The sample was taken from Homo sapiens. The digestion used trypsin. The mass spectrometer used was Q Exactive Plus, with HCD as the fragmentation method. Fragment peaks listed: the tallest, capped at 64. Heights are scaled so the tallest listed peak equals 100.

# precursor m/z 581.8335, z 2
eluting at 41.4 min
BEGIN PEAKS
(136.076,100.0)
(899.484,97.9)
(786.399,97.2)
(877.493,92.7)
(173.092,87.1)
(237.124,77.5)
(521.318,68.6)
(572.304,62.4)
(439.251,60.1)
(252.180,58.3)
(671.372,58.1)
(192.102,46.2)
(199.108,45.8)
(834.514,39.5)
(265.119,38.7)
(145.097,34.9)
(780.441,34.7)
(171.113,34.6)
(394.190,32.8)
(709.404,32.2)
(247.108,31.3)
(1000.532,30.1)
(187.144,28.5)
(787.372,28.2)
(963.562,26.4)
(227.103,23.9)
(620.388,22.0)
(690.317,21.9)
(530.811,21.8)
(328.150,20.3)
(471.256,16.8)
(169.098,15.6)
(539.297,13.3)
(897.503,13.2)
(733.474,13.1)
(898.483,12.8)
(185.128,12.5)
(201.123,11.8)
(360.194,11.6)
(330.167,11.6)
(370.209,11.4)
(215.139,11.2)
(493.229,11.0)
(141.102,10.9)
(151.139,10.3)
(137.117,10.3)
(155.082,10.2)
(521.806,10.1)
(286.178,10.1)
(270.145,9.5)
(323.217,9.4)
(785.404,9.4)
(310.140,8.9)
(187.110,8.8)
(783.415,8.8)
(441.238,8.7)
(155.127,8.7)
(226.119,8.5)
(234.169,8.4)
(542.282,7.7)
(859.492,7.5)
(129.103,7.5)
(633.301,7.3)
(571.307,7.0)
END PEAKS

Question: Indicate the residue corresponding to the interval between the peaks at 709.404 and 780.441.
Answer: The step is 71.037; alanine (A) has residue mass 71.037 and matches it.

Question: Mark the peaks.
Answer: a2 at 145.097, y1 at 151.139, b2-H2O at 155.082, b2 at 173.092, internal PAG at 226.119, b3 at 286.178, y9++ at 439.251, y5 at 539.297, y7 at 709.404, y8 at 780.441, y9 at 877.493

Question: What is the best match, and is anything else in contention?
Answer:
- TALPAGLSATEK(+4): confident, 99%

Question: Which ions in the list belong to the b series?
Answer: b2 and b3.

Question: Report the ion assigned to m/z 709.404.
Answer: The signal at m/z 709.404 is annotated y7: the last 7 residues (GLSATEK), charge 1+.

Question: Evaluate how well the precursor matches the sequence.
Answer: By calculation the m/z is 581.8344, which means an error of -1.6 ppm.

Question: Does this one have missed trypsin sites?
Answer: Missed sites: 0.